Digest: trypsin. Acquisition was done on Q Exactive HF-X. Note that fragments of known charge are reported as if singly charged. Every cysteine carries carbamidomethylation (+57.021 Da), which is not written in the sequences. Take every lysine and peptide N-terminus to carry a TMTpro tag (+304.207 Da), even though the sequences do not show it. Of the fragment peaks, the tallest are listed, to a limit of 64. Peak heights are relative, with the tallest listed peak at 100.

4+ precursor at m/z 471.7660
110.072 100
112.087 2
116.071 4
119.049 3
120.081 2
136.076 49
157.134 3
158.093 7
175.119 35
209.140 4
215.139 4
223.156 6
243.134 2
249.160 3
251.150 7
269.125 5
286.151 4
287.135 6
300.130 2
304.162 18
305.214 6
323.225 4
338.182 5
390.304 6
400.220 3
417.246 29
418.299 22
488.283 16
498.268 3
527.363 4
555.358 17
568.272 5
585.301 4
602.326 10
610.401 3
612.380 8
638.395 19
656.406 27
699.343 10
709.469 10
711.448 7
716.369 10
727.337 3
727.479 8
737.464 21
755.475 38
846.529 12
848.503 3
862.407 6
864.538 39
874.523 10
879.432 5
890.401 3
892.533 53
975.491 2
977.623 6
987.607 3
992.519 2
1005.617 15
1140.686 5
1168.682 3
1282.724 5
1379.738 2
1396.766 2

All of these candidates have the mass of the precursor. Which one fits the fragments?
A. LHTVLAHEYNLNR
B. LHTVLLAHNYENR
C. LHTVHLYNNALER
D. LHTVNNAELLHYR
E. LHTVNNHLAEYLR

Answer: C, LHTVHLYNNALER. Matched b and y fragment ions: 5 for A, 5 for B, 17 for C, 6 for D and 5 for E.

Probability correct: 0.99
Fragment matches:
175.119,y1
304.162,y2
417.246,y3
488.283,y4
602.326,y5
716.369,y6
879.432,y7
992.519,y8
418.299,b1
555.358,b2
656.406,b3
755.475,b4
892.533,b5
1005.617,b6
1168.682,b7
1282.724,b8
1396.766,b9
158.093,y1-NH3
286.151,y2-H2O
287.135,y2-NH3
400.220,y3-NH3
585.301,y5-NH3
699.343,y6-NH3
862.407,y7-NH3
975.491,y8-NH3
638.395,b3-H2O
737.464,b4-H2O
874.523,b5-H2O
987.607,b6-H2O
1379.738,b9-NH3
390.304,a1
527.363,a2
727.479,a4
864.538,a5
977.623,a6
1140.686,a7
215.139,internal LE-CO
223.156,internal HL-CO
243.134,internal LE
251.150,internal HL
300.130,internal NNA
338.182,internal HTV
110.072,H immonium
112.087,R-NH3 immonium
136.076,Y immonium
305.214,whole tag